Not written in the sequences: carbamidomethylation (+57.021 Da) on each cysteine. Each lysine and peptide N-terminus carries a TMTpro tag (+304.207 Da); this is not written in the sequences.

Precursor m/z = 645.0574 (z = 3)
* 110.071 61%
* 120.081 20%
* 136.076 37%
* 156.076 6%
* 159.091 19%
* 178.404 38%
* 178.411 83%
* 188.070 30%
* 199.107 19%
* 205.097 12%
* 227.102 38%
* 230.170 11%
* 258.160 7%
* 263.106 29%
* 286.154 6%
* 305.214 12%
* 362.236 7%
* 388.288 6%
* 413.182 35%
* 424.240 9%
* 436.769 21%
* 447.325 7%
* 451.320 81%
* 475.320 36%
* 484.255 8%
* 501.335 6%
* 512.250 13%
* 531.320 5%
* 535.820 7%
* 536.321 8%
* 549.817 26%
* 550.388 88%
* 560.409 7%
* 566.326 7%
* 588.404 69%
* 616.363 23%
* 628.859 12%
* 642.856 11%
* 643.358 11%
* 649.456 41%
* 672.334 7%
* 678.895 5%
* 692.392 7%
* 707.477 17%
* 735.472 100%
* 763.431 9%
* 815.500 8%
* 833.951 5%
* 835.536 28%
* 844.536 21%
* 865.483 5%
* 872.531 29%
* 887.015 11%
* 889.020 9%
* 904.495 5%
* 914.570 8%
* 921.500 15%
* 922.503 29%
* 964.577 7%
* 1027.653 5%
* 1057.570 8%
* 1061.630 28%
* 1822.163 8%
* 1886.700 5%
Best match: GLLFHPEWVVK [99%]
Mods: only the fixed ones; Elemental formula: C82[13C]14H147N17[15N]4O20; Theoretical neutral mass: 1932.1482 Da; Error: +1.1 ppm; Share of listed intensity explained: 65%; Backbone bonds with an ion: 10 of 10; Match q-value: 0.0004; Order not shown by the fragments: none
Peak identities:
110.071	imm(H)
120.081	imm(F)
159.091	imm(W)
199.107	internal PE-CO
227.102	internal PE
258.160	internal WV-CO
286.154	internal WV
305.214	intact tag
362.236	b1
413.182	internal PEW
436.769	b5++
447.325	a2
451.320	y1
475.320	b2
512.250	internal PEWV
531.320	y6++
549.817	b7++
550.388	y2
560.409	a3
588.404	b3
642.856	b8++
643.358	b8++ M+1
649.456	y3
692.392	b9++
707.477	a4
735.472	b4
835.536	y4
844.536	a5
872.531	b5
964.577	y5
1061.630	y6

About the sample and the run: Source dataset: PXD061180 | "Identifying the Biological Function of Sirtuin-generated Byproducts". The sample derives from Homo sapiens. Sample conditions: strain: HCT116; material: cell lysate; extract: soluble fraction after 48-58 °C heat gradient; multiplexed treatments: water control, O-acetyl-ADP-ribose, ADP-ribose, nicotinamide, NAD, AMP (1 mM each). The digesting enzyme was trypsin. Which instrument and fragmentation? Orbitrap Fusion Lumos and HCD.